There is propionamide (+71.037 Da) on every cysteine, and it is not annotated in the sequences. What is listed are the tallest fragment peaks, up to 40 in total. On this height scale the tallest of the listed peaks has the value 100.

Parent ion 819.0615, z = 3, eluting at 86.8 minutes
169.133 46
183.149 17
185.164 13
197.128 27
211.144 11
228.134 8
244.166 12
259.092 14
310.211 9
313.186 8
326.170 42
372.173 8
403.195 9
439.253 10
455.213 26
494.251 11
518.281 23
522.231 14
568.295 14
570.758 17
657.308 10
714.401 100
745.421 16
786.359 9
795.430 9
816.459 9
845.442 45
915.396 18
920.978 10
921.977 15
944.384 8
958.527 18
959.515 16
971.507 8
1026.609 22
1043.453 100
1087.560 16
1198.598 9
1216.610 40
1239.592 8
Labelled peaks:
y4 518.281
y6 +PV 714.401
y7 +M 845.442
y8 +L 958.527
y9 +E 1087.560
y10 +E 1216.610
b4 494.251
b5 +Y 657.308
b6 +E 786.359
b7 +E 915.396
b8 +Q 1043.453
b8++ 522.231
b9++ +P 570.758
y10-H2O 1198.598
PV-CO internal 169.133
PV internal 197.128
EE internal 259.092
PVL internal 310.211
PVE internal 326.170
EEL internal 372.173
PVLE internal 439.253
PVEE internal 455.213
PVEEL internal 568.295
Best candidate: VWAHYEEQPVEELMPVLEEK - 0.90
Calculated monoisotopic mass: 2454.1777 Da
Precursor error: -6.1 ppm
Bonds covered: 12 of 19
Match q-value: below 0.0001
Precursor neutral mass: 2454.163 Da
Order not fixed by the main ion series: V1-H4, P15-V16, L17-K20

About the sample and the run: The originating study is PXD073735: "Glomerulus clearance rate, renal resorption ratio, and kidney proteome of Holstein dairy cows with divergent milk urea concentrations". Derived from Bos taurus. The sample: strain: German Holstein; material: kidney cortex and medulla; medium: total mixed ration, 15% crude protein. Proteins were cut into peptides with trypsin. Spectrometer: Q Exactive HF.